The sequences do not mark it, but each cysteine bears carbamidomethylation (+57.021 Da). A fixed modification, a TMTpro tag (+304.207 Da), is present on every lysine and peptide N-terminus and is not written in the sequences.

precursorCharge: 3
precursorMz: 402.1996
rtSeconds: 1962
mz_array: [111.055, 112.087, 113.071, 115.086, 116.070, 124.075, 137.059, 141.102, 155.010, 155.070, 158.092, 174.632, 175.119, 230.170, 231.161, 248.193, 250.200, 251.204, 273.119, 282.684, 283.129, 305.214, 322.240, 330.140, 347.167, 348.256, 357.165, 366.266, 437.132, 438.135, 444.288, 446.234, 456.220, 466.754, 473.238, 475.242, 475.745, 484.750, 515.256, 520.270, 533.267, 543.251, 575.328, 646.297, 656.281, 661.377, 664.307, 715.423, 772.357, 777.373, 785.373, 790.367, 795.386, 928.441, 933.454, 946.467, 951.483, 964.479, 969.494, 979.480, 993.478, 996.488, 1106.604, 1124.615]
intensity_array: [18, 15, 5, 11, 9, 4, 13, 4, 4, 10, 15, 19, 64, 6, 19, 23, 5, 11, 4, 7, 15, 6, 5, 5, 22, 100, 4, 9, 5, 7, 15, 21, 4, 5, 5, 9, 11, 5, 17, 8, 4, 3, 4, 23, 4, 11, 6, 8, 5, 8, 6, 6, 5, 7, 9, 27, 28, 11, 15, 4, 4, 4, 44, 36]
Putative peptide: RMS[Phospho]VGDR
Posterior probability: 99%
Molecular formula: C39[13C]7H83N14[15N]2O17PS | Monoisotopic mass: 1203.5756 Da | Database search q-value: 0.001 | Measured neutral mass: 1203.577 Da
Ions assigned: 112.087: Imm-R-NH3 | 158.092: y1-NH3 | 175.119: y1 | 231.161: b1++ | 273.119: y2-NH3 | 305.214: intact tag | 330.140: y3-NH3 | 347.167: y3 | 446.234: y4 | 466.754: b6-H3PO4++ | 515.256: y5-H3PO4 | 575.328: b2-NH3 | 646.297: y6-H3PO4 | 661.377: b3-H3PO4

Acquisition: In terms of species, the sample is from Rattus norvegicus. Sample conditions: material: hippocampus; time: aged (70 weeks old at start); extract: phosphopeptide enrichment; tmt mix: ethanol gavage and water gavage rats; fraction: 5. Cleavage enzyme: trypsin. Data acquired on Q Exactive HF.